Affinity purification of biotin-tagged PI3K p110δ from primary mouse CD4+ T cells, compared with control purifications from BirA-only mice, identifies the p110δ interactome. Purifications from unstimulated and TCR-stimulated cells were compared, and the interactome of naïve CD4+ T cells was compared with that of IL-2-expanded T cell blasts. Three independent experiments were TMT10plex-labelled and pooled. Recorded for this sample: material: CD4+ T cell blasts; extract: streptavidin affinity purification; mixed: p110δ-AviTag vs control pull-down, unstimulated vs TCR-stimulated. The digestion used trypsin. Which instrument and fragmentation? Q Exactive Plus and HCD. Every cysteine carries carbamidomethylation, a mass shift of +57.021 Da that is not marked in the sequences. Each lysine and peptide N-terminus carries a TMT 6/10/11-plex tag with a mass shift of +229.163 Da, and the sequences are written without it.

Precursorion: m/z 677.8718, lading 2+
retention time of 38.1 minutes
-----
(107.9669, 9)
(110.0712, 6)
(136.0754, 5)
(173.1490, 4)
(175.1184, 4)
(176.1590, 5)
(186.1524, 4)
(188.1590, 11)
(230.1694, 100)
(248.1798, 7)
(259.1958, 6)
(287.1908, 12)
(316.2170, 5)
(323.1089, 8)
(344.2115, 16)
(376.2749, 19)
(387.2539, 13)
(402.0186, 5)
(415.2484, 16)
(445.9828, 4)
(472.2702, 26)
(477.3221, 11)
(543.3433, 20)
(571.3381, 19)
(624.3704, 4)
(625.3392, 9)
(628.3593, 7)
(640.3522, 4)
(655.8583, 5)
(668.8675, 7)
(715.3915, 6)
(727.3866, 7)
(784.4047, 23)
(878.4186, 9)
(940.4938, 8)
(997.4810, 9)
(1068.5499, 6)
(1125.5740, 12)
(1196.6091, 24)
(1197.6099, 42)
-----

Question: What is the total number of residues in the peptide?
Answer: Peptide length = 10 residues.

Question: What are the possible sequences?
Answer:
1. GGAGVGSM[Dioxidation]TK: 90%

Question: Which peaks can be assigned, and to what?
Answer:
y1+ 376.27
y2+ 477.32
y3+ 640.35
y4+ 727.39
y5+ 784.40
y7+ 940.49
y9+ 1068.55
b1+ 287.19
b2+ 344.21
b3+ 415.25
b4+ 472.27
b5+ 571.34
b6+ 628.36
b7+ 715.39
b8+ 878.42
a1+ 259.20
a2+ 316.22
a3+ 387.25
a5+ 543.34
precursor-H2O++ 668.87
intact tag 230.17

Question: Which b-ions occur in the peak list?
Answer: b1, b2, b3, b4, b5, b6, b7 and b8.

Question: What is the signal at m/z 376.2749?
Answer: The peak at m/z 376.2749 belongs to y1+, i.e. the last residue (K), charge 1+.

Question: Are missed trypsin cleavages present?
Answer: No site was missed.